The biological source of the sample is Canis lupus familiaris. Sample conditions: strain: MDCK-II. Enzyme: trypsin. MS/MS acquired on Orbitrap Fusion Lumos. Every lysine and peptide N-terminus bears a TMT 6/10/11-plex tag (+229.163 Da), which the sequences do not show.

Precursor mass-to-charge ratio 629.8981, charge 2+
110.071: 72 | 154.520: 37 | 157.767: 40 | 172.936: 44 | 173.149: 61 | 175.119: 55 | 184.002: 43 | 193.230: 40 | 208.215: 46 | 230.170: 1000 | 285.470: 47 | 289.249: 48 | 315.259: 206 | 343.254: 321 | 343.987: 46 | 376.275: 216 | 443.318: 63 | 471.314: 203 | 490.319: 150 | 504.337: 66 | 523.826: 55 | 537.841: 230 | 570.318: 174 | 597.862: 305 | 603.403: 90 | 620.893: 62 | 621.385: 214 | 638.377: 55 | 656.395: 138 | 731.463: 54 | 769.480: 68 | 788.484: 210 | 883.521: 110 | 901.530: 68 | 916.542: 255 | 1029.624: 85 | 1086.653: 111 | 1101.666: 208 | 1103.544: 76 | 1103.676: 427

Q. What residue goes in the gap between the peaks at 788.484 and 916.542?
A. The gap comes to 128.058. The residue that fits is glutamine (Q), residue mass 128.059.

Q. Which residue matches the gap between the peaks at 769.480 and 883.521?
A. gap=114.041; residue=asparagine (N); residue mass=114.043

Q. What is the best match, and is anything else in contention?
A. LQGQLNK
Match probability: 0.99

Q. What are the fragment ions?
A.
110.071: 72 none | 154.520: 37 none | 157.767: 40 none | 172.936: 44 none | 173.149: 61 none | 175.119: 55 none | 184.002: 43 none | 193.230: 40 none | 208.215: 46 none | 230.170: 1000 whole tag | 285.470: 47 none | 289.249: 48 none | 315.259: 206 a1 | 343.254: 321 b1 | 343.987: 46 none | 376.275: 216 y1 | 443.318: 63 a2 | 471.314: 203 b2 | 490.319: 150 y2 | 504.337: 66 none | 523.826: 55 none | 537.841: 230 none | 570.318: 174 none | 597.862: 305 none | 603.403: 90 y3 | 620.893: 62 parent-H2O²⁺ | 621.385: 214 parent-NH3²⁺ | 638.377: 55 b4-H2O | 656.395: 138 b4 | 731.463: 54 y4 | 769.480: 68 b5 | 788.484: 210 y5 | 883.521: 110 b6 | 901.530: 68 none | 916.542: 255 y6 | 1029.624: 85 none | 1086.653: 111 none | 1101.666: 208 none | 1103.544: 76 none | 1103.676: 427 none